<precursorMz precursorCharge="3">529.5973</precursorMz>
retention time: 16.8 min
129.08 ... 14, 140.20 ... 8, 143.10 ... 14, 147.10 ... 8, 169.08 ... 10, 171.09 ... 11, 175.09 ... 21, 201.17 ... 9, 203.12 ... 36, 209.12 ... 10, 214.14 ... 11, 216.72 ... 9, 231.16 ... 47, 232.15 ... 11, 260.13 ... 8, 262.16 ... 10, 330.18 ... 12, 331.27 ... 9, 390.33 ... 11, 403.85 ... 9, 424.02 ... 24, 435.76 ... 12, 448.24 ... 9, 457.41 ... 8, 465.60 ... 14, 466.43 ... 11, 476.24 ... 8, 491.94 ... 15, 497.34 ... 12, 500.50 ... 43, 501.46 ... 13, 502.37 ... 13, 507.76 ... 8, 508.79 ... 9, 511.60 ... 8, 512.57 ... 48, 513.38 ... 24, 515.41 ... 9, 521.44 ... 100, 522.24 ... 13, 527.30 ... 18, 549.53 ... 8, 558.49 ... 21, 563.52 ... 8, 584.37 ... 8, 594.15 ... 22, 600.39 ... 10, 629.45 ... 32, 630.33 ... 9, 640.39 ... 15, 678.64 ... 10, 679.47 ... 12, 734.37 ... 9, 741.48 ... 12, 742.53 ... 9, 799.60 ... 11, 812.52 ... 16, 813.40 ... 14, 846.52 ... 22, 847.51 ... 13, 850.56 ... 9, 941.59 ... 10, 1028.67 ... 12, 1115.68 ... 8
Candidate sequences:
* TEVAASSEATLHQSR - near certain, 99%
Mods: none | Formula: C64H107N21O26 | Monoisotopic mass: 1585.7696 Da | Precursor mass error: +0.3 ppm | Bond coverage: 13 of 14 | Protein's organism: Toxoplasma gondii | Stretches of unproven order: T1-E2
Explained peaks:
* 175.09 = y1
* 262.16 = y2
* 390.33 = y3
* 527.30 = y4
* 640.39 = y5
* 741.48 = y6
* 812.52 = y7
* 941.59 = y8
* 1028.67 = y9
* 1115.68 = y10
* 558.49 = y10 2+
* 594.15 = y11 2+
* 629.45 = y12 2+
* 231.16 = b2
* 330.18 = b3
* 846.52 = b9
* 424.02 = b9 2+
* 203.12 = a2
* 847.51 = b9 13C

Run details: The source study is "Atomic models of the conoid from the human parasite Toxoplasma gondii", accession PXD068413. This sample is of Toxoplasma gondii origin. Protein cleavage by trypsin. Spectra were acquired on Orbitrap Eclipse. Expect fragment mass errors of up to 0.5 m/z.